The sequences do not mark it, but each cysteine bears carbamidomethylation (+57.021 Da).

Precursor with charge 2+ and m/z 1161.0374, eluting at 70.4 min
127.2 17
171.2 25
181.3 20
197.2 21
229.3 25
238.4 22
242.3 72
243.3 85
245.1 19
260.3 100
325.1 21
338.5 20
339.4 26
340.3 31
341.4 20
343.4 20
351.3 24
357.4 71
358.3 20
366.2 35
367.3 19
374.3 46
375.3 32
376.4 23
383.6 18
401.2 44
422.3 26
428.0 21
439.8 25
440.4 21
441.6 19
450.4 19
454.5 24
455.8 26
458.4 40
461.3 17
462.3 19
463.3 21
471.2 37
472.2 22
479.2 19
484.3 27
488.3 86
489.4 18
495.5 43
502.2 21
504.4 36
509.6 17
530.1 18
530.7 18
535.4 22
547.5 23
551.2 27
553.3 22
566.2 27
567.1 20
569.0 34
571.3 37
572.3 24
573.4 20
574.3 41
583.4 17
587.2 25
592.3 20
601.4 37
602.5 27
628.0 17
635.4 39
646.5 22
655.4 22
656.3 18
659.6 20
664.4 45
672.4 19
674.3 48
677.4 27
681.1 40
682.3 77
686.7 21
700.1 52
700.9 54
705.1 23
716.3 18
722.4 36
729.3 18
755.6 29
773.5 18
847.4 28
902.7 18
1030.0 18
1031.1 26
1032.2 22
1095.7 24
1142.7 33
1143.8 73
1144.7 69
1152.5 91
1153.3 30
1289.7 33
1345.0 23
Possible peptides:
- LGPTSDEFGQQPSGPTSFNNQI: 0.99
Modifications: none
Formula: C100H149N27O37
Calculated monoisotopic mass: 2320.0608 Da
Intensity explained: 20%
Backbone bonds with an ion: 9 of 21
Source protein: Synaptoporin (Synpr, Q8BGN8)
Organism: Mus musculus
Observed mass: 2320.060 Da
Residues the ladder does not order: L1-G2, P3-D6, E7-F8, G9-Q10, Q11-T16, Q21-I22
Peak assignments: 171.2: b2; 260.3: y2; 351.3: b4-18; 374.3: y3; 488.3: y4; 489.4: y4 M+1; 553.3: b6-18; 571.3: b6; 635.4: y5; 672.4: a7; 722.4: y6; 847.4: b8; 1152.5: prec-18^2; 1289.7: y12

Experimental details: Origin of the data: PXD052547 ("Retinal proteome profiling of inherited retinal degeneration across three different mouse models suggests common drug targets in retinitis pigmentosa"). The sample was taken from Mus musculus. Sample details: material: retina; genotype: RhoP23H/WT heterozygous; health: retinitis pigmentosa model (autosomal dominant). The protein sample was treated with trypsin for digestion. The peptide ions were fragmented by HCD; the mass spectrometer was Orbitrap Fusion Lumos. Expect fragment mass errors of up to 0.5 m/z.